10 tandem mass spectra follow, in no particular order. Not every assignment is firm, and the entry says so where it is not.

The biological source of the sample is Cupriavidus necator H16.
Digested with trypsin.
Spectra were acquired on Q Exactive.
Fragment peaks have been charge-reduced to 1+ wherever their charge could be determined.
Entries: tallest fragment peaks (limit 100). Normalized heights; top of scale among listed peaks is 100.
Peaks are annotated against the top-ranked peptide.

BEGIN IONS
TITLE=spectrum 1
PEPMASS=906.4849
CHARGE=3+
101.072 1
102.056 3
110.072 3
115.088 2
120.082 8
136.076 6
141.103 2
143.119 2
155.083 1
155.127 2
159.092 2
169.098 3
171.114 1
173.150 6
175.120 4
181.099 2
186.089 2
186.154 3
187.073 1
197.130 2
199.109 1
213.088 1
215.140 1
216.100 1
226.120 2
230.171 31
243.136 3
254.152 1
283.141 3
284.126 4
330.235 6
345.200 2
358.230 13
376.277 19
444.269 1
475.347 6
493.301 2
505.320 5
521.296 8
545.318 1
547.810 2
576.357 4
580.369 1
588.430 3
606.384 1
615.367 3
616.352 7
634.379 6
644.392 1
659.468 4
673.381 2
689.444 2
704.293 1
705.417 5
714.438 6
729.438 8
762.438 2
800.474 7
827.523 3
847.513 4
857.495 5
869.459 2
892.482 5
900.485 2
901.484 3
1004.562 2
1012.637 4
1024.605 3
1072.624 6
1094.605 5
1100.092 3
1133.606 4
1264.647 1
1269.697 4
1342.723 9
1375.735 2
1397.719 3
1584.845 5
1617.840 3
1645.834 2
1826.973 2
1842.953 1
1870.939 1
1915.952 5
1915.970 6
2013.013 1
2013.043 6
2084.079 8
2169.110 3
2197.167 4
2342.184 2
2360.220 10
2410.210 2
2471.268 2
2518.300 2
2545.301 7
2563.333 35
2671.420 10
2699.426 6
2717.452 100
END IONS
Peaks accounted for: [(2717.452, "p"), (230.171, "intact tag"), (376.277, "y1"), (358.230, "b1"), (2360.220, "y19"), (521.296, "b2"), (120.082, "imm F"), (2084.079, "y17"), (634.379, "b3"), (330.235, "a1"), (1072.624, "y8"), (136.076, "imm Y"), (2013.043, "y16"), (1584.845, "y12"), (505.320, "y2"), (705.417, "b4"), (847.513, "y6"), (576.357, "y3"), (2197.167, "y18"), (1133.606, "b8"), (1397.719, "b10"), (1617.840, "a12"), (102.056, "imm E"), (283.141, "int. PQG"), (493.301, "a2"), (1826.973, "y14"), (689.444, "y4"), (900.485, "p-H2O+++"), (762.438, "b5"), (1645.834, "b12"), (1004.562, "b7"), (2342.184, "b19"), (1870.939, "b14"), (606.384, "a3"), (101.072, "imm Q"), (1842.953, "a14")]
Peptide matches:
1. (+229.16)-QYLAGELELEFTPQGTLAEK(+229.16) + a sodium ion in place of a proton (+21.982 Da) (site open), 0.90
Species: Cupriavidus necator
Neutral mass: 2716.433 Da

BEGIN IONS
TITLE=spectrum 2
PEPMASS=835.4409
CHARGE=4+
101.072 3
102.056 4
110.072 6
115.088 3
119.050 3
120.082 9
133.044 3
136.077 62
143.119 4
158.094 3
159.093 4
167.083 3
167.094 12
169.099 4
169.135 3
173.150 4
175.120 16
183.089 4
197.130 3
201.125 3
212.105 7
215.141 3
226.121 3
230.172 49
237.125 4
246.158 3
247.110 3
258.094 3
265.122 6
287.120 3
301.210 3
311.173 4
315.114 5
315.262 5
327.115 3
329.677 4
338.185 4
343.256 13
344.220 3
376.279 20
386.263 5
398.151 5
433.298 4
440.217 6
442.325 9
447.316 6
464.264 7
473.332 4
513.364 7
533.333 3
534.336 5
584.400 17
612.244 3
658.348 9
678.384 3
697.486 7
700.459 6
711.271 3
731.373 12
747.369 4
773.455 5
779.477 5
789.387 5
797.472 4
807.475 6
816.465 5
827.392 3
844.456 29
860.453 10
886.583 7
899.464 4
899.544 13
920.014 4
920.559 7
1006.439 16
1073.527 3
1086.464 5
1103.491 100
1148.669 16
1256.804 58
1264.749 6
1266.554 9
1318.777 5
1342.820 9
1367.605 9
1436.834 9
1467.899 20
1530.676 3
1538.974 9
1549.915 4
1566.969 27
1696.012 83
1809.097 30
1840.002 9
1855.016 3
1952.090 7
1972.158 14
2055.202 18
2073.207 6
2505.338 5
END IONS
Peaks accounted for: [(1103.491, "y9"), (1696.012, "b12"), (136.077, "imm Y"), (1256.804, "b8"), (230.172, "intact tag"), (1809.097, "b13"), (1566.969, "b11"), (1467.899, "b10"), (2055.202, "b15-H2O"), (584.400, "b4"), (175.120, "y1"), (1006.439, "y8"), (1972.158, "b14"), (899.544, "b7"), (343.256, "b1"), (442.325, "b2"), (120.082, "imm F"), (1266.554, "y10"), (1367.605, "y11"), (1538.974, "a11"), (658.348, "y5"), (212.105, "int. PN"), (464.264, "y4"), (697.486, "b5"), (513.364, "b3"), (110.072, "imm H"), (440.217, "int. PNVE"), (2073.207, "b15"), (315.262, "a1"), (789.387, "y6"), (315.114, "int. PGC(+57.02)"), (1086.464, "y9-NH3"), (311.173, "int. PNV"), (102.056, "imm E"), (329.677, "y5++"), (133.044, "imm C(cam)"), (201.125, "int. LS"), (711.271, "int. PGC(+57.02)MH(+57.02)A"), (1530.676, "y12"), (246.158, "y2"), (158.094, "y1-NH3")]
Peptide matches:
1. (+229.16)-IVAALSDK(+229.16)PNVEIYTYPGC(+57.02)MH(+57.02)AFAR, 0.90
Formula: C145[13C]8H238N36[15N]2O41S2
Intensity explained: 67%
Species: Cupriavidus necator
Neutral mass: 3337.734 Da

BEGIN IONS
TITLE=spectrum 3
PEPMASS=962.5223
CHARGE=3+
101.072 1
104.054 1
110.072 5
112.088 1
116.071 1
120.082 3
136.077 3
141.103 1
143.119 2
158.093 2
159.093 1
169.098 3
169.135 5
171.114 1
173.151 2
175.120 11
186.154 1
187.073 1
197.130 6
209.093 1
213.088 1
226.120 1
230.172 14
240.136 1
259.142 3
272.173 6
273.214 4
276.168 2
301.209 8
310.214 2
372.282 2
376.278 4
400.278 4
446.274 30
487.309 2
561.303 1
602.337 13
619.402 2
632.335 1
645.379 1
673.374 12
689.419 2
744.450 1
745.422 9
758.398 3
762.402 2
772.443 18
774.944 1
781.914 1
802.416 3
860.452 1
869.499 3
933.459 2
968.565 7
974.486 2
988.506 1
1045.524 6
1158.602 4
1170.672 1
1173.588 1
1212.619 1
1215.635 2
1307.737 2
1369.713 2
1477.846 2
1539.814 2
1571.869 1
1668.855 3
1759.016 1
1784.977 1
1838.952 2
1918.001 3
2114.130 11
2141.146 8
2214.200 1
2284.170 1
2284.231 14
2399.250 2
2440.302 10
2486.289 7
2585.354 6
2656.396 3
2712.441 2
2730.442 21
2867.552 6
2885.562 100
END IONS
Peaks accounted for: -
Peptide matches: no confident match
Neutral mass: 2884.545 Da

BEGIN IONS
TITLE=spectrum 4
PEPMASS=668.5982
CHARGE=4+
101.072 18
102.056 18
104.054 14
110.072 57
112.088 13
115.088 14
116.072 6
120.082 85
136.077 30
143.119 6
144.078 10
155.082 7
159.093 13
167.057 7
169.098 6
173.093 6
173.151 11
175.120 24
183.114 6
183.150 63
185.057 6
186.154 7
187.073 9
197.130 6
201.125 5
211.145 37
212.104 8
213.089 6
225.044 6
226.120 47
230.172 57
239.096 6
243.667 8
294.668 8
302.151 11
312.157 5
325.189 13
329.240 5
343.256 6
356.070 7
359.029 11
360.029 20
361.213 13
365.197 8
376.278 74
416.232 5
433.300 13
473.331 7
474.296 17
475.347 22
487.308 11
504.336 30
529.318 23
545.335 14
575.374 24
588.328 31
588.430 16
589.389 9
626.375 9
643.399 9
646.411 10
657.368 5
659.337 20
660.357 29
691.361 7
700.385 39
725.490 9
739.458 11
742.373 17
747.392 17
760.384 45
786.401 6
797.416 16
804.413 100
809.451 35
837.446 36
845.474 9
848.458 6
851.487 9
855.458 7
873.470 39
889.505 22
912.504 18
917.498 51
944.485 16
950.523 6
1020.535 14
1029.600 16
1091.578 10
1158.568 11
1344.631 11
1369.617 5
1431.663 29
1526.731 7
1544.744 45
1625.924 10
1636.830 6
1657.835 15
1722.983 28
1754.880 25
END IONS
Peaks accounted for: [(804.413, "b6"), (376.278, "y1"), (230.172, "intact tag"), (917.498, "b7"), (1544.744, "y12"), (504.336, "y2"), (660.357, "b4"), (1431.663, "y11"), (1754.880, "y14"), (575.374, "y3"), (889.505, "a7"), (102.056, "imm E"), (101.072, "imm Q"), (747.392, "b5"), (474.296, "b2"), (1657.835, "y13"), (104.054, "imm M"), (545.335, "b3"), (361.213, "b1"), (1344.631, "y10"), (1158.568, "y8"), (487.308, "y2-NH3"), (646.411, "y4"), (1526.731, "y12-H2O"), (786.401, "b6-H2O")]
Peptide matches:
1. (+229.16)-MLADSGLPIISADTMEEAAQK(+229.16) with a sodium ion in place of a proton (+21.982 Da); the site is not settled, 0.90
Species: Cupriavidus necator
Neutral mass: 2670.364 Da

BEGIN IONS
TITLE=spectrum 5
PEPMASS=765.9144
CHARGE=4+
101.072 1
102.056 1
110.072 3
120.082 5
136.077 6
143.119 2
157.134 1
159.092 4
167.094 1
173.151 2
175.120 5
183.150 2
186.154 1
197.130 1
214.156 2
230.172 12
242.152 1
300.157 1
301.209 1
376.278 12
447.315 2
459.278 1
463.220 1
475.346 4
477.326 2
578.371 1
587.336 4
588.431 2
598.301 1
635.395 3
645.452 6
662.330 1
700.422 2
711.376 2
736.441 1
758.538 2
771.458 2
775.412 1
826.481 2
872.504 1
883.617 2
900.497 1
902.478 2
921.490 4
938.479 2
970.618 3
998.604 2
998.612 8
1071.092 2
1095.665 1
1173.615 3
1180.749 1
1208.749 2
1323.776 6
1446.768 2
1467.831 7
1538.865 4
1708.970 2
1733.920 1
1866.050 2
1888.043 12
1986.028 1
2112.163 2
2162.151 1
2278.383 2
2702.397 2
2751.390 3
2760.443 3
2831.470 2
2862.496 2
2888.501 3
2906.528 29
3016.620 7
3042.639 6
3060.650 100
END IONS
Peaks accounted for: [(3060.650, "p"), (230.172, "intact tag"), (1888.043, "y15"), (376.278, "y1"), (136.077, "imm Y"), (159.092, "imm W"), (587.336, "b4"), (635.395, "y4"), (1173.615, "b9"), (2760.443, "y23"), (700.422, "b5"), (771.458, "b6"), (477.326, "y2"), (1446.768, "y11"), (872.504, "b7"), (101.072, "imm Q"), (2162.151, "b18"), (900.497, "y14-NH3++"), (736.441, "y5"), (459.278, "b3"), (301.209, "b1"), (578.371, "y3"), (1986.028, "y16-NH3")]
Peptide matches:
1. (+229.16)-AGTQLATWDALTRPIVSEYTGTTK(+229.16) + a sodium ion in place of a proton (+21.982 Da) (site open), 0.90
Species: Cupriavidus necator
Neutral mass: 3059.628 Da

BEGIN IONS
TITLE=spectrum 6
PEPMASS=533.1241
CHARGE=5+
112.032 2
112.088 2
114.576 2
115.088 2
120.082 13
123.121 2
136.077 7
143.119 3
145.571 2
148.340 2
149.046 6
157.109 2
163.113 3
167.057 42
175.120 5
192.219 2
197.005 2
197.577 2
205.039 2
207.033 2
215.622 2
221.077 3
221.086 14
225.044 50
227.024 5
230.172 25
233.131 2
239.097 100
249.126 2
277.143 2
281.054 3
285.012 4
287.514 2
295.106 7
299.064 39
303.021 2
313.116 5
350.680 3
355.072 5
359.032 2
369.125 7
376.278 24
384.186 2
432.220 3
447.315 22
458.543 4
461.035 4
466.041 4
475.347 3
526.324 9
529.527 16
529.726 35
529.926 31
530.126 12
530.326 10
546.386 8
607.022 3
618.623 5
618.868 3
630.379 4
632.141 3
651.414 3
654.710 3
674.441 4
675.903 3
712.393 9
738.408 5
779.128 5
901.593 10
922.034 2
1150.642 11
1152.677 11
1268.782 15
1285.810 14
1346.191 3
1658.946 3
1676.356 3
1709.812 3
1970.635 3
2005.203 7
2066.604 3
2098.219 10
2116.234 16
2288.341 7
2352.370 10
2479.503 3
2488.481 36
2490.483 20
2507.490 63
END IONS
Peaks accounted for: [(529.726, "p-NH3^5"), (529.926, "p-NH3^5 M+1"), (230.172, "intact tag"), (376.278, "y1"), (447.315, "y2"), (529.527, "p-H2O^5"), (2116.234, "b14"), (1268.782, "b7-NH3"), (1285.810, "b7"), (530.126, "p-NH3^5 M+2"), (1150.642, "y8"), (530.326, "p-NH3^5 M+3"), (901.593, "b4"), (2098.219, "b14-H2O"), (546.386, "y3"), (674.441, "y4"), (654.710, "y15+++"), (112.088, "imm R-NH3")]
Peptide matches:
1. (+229.16)-K(+229.16)ISNIRDLLPVLEQVAK(+229.16) + a calcium ion in place of two protons (+37.947 Da) (site open), 0.90
Species: Cupriavidus necator
Neutral mass: 2660.584 Da

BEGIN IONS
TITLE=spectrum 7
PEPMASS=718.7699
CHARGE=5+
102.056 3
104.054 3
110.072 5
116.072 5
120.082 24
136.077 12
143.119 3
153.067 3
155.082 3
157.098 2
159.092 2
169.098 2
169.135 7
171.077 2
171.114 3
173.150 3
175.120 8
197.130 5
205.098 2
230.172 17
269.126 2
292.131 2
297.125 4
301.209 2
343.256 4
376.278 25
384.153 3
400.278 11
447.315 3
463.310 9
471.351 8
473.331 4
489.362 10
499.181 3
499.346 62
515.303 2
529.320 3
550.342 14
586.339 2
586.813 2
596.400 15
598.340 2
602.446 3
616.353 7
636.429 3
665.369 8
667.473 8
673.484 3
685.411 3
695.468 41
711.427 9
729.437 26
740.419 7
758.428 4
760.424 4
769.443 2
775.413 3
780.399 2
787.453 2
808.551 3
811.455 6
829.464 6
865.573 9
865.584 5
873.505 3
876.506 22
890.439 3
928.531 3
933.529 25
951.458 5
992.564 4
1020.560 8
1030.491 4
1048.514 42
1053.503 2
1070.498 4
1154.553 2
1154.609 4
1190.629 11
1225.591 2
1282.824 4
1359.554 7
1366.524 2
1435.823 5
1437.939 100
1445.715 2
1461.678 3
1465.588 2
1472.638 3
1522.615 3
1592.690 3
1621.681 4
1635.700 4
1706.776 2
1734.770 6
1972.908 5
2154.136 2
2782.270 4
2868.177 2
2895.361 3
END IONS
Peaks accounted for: [(499.346, "b3"), (1048.514, "y8"), (695.468, "b5"), (376.278, "y1"), (230.172, "intact tag"), (596.400, "b4"), (550.342, "y3"), (136.077, "imm Y"), (400.278, "b2"), (463.310, "y2"), (865.573, "b7"), (665.369, "y4"), (471.351, "a3"), (667.473, "a5"), (1972.908, "y16"), (110.072, "imm H"), (951.458, "y7"), (1030.491, "y17++"), (343.256, "b1"), (2782.270, "y24"), (2895.361, "y25"), (384.153, "int. PGND"), (808.551, "b6"), (499.181, "int. PGNDD"), (102.056, "imm E"), (780.399, "y5"), (269.126, "int. PGN")]
Peptide matches:
1. (+229.16)-LGVPVIGVVDTNHSPEGIDYVIPGNDDSSK(+229.16) + a potassium ion in place of a proton (+37.956 Da) (site open), 0.90
Species: Cupriavidus necator
Neutral mass: 3588.813 Da

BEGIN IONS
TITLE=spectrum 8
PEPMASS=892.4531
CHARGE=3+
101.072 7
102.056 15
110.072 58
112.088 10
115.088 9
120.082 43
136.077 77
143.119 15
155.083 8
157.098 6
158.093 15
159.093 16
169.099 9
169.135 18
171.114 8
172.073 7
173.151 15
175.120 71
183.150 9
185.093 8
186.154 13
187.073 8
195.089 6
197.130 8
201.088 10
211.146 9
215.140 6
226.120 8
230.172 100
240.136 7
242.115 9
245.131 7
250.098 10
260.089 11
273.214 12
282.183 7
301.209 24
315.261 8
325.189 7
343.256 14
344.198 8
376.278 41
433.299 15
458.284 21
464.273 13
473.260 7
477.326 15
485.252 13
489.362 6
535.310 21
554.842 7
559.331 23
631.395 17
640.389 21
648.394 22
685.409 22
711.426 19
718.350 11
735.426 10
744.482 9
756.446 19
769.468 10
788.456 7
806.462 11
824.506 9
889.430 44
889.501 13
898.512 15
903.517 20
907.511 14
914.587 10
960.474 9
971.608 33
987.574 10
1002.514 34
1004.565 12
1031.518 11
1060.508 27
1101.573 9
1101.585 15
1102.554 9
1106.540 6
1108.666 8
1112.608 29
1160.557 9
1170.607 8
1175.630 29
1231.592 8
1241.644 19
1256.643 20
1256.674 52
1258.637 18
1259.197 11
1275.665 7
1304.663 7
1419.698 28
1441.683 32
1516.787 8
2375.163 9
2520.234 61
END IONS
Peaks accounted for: [(230.172, "intact tag"), (136.077, "imm Y"), (175.120, "y1"), (1256.674, "b10"), (120.082, "imm F"), (1419.698, "y11"), (1060.508, "y8"), (301.209, "b1"), (648.394, "b4"), (535.310, "b3"), (1256.643, "y10"), (158.093, "y1-NH3"), (102.056, "imm E"), (907.511, "b7"), (485.252, "y3"), (464.273, "b2"), (889.501, "b7-H2O"), (273.214, "a1"), (806.462, "b6"), (112.088, "imm R-NH3"), (735.426, "b5"), (2375.163, "y20"), (1516.787, "b12"), (788.456, "b6-H2O")]
Peptide matches:
1. (+229.16)-AYAISATLVDYPVPSYVEYFR + a sodium ion in place of a proton (+21.982 Da) (site open), 0.90
Species: Cupriavidus necator
Neutral mass: 2674.337 Da

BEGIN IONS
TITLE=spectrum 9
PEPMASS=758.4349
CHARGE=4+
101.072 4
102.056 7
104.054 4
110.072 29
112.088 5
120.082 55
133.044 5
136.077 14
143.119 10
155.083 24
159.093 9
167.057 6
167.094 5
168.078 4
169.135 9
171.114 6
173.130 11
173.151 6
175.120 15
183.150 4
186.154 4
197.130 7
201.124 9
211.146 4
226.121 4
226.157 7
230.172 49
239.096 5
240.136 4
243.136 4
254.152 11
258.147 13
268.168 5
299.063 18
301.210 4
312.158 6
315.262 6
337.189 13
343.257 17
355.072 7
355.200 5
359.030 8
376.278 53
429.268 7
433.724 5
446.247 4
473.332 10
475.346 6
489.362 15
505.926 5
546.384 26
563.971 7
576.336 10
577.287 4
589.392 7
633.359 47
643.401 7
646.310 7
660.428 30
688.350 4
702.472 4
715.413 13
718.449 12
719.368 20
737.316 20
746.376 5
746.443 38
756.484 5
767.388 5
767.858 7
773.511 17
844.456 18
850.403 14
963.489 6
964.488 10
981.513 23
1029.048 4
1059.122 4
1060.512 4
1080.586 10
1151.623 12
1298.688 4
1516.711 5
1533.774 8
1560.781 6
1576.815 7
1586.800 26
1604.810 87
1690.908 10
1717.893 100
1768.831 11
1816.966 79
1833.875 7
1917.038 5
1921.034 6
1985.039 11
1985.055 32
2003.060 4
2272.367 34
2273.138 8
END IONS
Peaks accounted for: [(1717.893, "b13"), (1604.810, "b12"), (1816.966, "b14"), (120.082, "imm F"), (376.278, "y1"), (230.172, "intact tag"), (660.428, "y4"), (110.072, "imm H"), (1586.800, "b12-H2O"), (546.384, "y3"), (343.257, "b1"), (773.511, "y5"), (489.362, "y2"), (258.147, "int. VSA"), (1985.039, "b16-H2O"), (143.119, "int. GL-CO"), (169.135, "int. PV-CO"), (1533.774, "b11"), (1576.815, "a12"), (643.401, "y4-NH3"), (197.130, "int. PV"), (315.262, "a1"), (171.114, "int. GL"), (756.484, "y5-NH3"), (767.388, "b11++"), (2003.060, "b16"), (1029.048, "b17-NH3++"), (240.136, "int. VSA-H2O"), (101.072, "imm Q"), (688.350, "b9++")]
Peptide matches:
1. (+229.16)-IPVFH(+57.02)DDQHGTAIVVSAAIINGLK(+229.16), 0.35
2. (+229.16)-IPVFHDDQH(+57.02)GTAIVVSAAIINGLK(+229.16), 0.35
The site of the modification is ambiguous.
Neutral mass: 3029.710 Da

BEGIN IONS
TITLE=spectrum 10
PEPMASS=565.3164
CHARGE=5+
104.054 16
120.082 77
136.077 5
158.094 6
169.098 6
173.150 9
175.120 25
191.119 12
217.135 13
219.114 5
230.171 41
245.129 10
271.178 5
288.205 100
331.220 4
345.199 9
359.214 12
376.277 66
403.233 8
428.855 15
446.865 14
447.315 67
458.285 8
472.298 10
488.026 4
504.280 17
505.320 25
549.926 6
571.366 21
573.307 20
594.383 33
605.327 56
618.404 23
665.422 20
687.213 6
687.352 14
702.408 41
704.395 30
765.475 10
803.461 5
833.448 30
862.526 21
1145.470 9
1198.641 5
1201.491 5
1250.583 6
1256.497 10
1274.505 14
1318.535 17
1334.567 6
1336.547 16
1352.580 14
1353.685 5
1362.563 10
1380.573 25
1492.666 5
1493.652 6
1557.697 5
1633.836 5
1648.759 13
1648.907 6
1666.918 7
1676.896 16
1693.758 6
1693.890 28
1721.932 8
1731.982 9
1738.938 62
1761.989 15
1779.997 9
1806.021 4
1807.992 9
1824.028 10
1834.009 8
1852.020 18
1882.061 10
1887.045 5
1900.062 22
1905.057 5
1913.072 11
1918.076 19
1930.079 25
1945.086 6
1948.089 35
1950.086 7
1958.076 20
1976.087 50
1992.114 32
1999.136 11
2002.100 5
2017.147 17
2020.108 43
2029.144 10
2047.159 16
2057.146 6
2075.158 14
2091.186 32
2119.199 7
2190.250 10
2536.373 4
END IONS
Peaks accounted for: [(288.205, "y2"), (1738.938, "b12"), (605.327, "y5"), (2020.108, "b15"), (230.171, "intact tag"), (1992.114, "a15"), (2091.186, "a16"), (704.395, "y6"), (175.120, "y1"), (573.307, "b3"), (1852.020, "b13"), (504.280, "y4"), (687.352, "b5"), (359.214, "b1"), (1824.028, "a13"), (458.285, "b2"), (403.233, "y3"), (1834.009, "b13-H2O"), (1721.932, "b12-NH3"), (2119.199, "b16"), (158.094, "y1-NH3"), (1250.583, "b10-H2O"), (271.178, "y2-NH3"), (803.461, "y7"), (2002.100, "b15-H2O"), (331.220, "a1")]
Peptide matches:
1. (+229.16)-EVDGGLETLSLK(+229.16)LPAVVTTDLR, carrying a calcium ion in place of two protons (+37.947 Da) at an undetermined site, 0.90
Species: Cupriavidus necator
Neutral mass: 2821.546 Da